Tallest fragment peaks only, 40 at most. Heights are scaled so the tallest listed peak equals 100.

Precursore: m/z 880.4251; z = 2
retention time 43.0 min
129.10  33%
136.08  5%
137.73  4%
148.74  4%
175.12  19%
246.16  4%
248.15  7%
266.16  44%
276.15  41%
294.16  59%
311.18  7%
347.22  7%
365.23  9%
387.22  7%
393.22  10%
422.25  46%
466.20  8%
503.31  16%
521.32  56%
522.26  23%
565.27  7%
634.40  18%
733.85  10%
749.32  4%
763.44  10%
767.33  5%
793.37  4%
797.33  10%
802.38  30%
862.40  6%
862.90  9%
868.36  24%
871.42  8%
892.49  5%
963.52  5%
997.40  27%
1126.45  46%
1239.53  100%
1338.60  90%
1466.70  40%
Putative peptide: GVHKVLEEAC(cam)DEFAR (prob. 0.99)
Formula: C75H118N22O25S; Theoretical neutral mass: 1758.8359 Da; Precursor error: -0.2 ppm; Matched intensity: 91%; Bonds covered: 12 of 14; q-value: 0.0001; Precursor neutral mass: 1758.836 Da
Matched peaks:
a(2)	129.10
y(1)	175.12
y(2)	246.16
a(3)	266.16
b(3)-H2O	276.15
b(3)	294.16
internal-VHK	365.23
y(3)	393.22
b(4)	422.25
b(5)-H2O	503.31
b(5)	521.32
y(4)	522.26
b(6)	634.40
y(12)²⁺	733.85
b(7)	763.44
b(14)²⁺	793.37
y(6)	797.33
y(13)²⁺	802.38
y(7)	868.36
prec-H2O²⁺	871.42
b(8)	892.49
b(9)	963.52
y(8)	997.40
y(9)	1126.45
y(10)	1239.53
y(11)	1338.60
y(12)	1466.70

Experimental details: Source species: Moorella thermoacetica ATCC 39073. Sample details: strain: ATCC 39073; material: spores; treatment: sporulation at 55 °C; medium: meat liver agar; extract: total spore protein extract. Proteins were cut into peptides with trypsin. Spectra were acquired by HCD fragmentation; the instrument was Exactive Plus.